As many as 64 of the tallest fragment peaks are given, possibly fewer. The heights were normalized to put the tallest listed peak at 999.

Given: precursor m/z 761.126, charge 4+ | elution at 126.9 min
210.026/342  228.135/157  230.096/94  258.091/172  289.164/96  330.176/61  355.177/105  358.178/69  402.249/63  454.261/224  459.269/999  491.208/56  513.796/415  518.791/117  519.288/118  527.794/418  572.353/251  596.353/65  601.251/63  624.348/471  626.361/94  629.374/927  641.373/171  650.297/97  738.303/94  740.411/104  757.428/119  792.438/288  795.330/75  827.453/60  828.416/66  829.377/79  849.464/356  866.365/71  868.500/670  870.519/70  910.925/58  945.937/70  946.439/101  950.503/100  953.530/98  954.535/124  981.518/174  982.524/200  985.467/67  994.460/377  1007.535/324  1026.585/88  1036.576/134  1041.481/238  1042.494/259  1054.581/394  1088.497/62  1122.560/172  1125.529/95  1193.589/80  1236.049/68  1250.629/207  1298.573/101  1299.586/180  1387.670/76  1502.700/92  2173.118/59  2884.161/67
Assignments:
289.164: y2
402.249: y3
459.269: y4
572.353: y5
629.374: y6
792.438: y7
849.464: y8
950.503: y9
1007.535: y10
1122.560: y11
1193.589: y12
1250.629: y13
1387.670: y14
1502.700: y15
945.937: y18++
994.460: y19++
228.135: b2
626.361: b5
740.411: b6
868.500: b7
1054.581: b8
527.794: b8++
1125.529: b20++
985.467: y19-H2O++
1036.576: b8-H2O
518.791: b8-H2O++
519.288: b8-NH3++
1088.497: b19-NH3++
1026.585: a8
355.177: internal-WPA
738.303: internal-PAWMDH
946.439: y18++ isotope
Putative IDs:
1) NILRENKWPAWMDHGADGTGYGIGLNR	0.99
Modifications: none | Chemical formula: C134H201N41O39S | Explained intensity: 62% | Bonds covered: 20 of 26 | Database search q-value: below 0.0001 | Source protein: Uncharacterized protein (LtaPh_3637500, A0A640KV49)

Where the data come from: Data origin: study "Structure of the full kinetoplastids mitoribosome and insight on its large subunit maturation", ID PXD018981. Species listed for the study: Leishmania tarentolae and Trypanosoma cruzi cruzi. Digestion protease: trypsin. Analysis was carried out on Q Exactive.